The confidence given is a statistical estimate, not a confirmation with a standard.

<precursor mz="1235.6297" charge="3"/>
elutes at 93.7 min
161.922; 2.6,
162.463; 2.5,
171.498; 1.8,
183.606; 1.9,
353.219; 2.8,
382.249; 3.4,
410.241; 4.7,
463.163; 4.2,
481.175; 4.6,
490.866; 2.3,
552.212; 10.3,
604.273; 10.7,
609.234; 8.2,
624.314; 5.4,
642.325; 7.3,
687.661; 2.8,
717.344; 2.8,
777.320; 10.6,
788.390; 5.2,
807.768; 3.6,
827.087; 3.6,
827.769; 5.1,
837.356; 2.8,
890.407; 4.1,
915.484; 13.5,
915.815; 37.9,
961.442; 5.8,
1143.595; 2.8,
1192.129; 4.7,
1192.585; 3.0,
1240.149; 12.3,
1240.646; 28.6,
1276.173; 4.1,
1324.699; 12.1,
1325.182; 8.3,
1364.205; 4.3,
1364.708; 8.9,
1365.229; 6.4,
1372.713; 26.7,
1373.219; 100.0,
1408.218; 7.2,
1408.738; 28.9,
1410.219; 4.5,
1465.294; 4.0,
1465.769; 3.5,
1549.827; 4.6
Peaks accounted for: 353.219 internal PALA | 463.163 b_4-H2O | 481.175 b_4 | 552.212 b_5 | 609.234 b_6 | 624.314 y_6 | 642.325 y_12(2+) | 777.320 b_8 | 890.407 b_9 | 961.442 b_10 | 1240.149 y_23(2+) | 1240.646 y_23(2+) M+1 | 1364.205 y_26-NH3(2+) | 1364.708 y_26-NH3(2+) M+1 | 1372.713 y_26(2+) | 1408.218 y_27(2+)
Best hit: [+42.0106]-MYSGAGPALAPPAPPPPIQGYAFKPPPRPDFGTSGR
Confidence: good, 90%
Monoisotopic mass: 3703.8610 Da; Precursor mass error: +1.7 ppm; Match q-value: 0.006; From protein: Protein argonaute-2 (AGO2, Q9UKV8); Measured neutral mass: 3703.867 Da; Order not fixed by the main ion series: M1-G4, P7-A8, P11-A13, P14-K24, P25-D30, F31-R36

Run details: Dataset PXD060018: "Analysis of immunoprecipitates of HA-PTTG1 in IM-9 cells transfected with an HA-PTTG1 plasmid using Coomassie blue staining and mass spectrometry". The sample is from Homo sapiens. Sample conditions: strain: IM-9; material: cells; genotype: overexpression of HA-PTTG1; treatment: anti-HA immunoprecipitation (bait HA-PTTG1); extract: anti-HA agarose immunoprecipitate, SDS-PAGE gel bands. enzyme=trypsin. Fragmentation: HCD; instrument: LTQ Orbitrap.